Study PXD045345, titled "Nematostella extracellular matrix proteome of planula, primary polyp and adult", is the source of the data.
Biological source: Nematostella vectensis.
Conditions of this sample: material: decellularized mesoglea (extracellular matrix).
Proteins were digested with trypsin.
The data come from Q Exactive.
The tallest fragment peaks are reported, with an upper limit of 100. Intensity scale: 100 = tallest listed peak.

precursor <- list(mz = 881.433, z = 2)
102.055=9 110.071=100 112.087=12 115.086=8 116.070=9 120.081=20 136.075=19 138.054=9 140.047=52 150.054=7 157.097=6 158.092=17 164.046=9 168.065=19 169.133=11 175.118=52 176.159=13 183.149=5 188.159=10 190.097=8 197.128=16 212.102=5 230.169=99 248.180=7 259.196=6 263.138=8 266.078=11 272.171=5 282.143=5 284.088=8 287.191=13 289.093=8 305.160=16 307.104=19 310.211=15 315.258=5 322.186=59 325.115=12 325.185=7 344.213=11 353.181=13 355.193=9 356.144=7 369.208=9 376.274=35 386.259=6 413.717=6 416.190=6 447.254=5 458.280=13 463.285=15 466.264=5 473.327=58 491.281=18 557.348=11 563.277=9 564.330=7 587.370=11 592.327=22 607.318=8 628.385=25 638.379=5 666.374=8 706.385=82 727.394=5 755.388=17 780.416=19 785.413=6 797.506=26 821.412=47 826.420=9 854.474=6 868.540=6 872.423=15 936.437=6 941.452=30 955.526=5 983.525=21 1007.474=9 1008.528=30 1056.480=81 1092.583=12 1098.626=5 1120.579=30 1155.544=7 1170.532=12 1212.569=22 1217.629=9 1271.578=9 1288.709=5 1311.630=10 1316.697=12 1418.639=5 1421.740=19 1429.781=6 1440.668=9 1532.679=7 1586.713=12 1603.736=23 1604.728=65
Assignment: (+229.16)-GGFTYADDVGVEFR (prob. 0.99)
PTMs: a TMT 6/10/11-plex tag on the N-terminus; Calculated monoisotopic mass: 1760.8573 Da; Bond coverage: 13 of 13; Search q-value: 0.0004; Protein match: Bromodomain adjacent to zinc finger domain protein 1A (NEMVEDRAFT_v1g96382, A7RWX9); Species: Nematostella vectensis; Stretches of unproven order: none
Ions assigned: 102.055 is immonium E | 112.087 is immonium R-NH3 | 120.081 is immonium F | 136.075 is immonium Y | 158.092 is y1-NH3 | 175.118 is y1 | 230.169 is cleaved tag | 259.196 is a1 | 287.191 is b1 | 305.160 is y2-NH3 | 322.186 is y2 | 344.213 is b2 | 463.285 is a3 | 491.281 is b3 | 564.330 is a4 | 592.327 is b4 | 607.318 is y5 | 706.385 is y6 | 727.394 is a5 | 755.388 is b5 | 821.412 is y7 | 826.420 is b6 | 872.423 is parent-H2O++ | 936.437 is y8 | 941.452 is b7 | 1007.474 is y9 | 1056.480 is b8 | 1155.544 is b9 | 1170.532 is y10 | 1212.569 is b10 | 1271.578 is y11 | 1311.630 is b11 | 1418.639 is y12 | 1440.668 is b12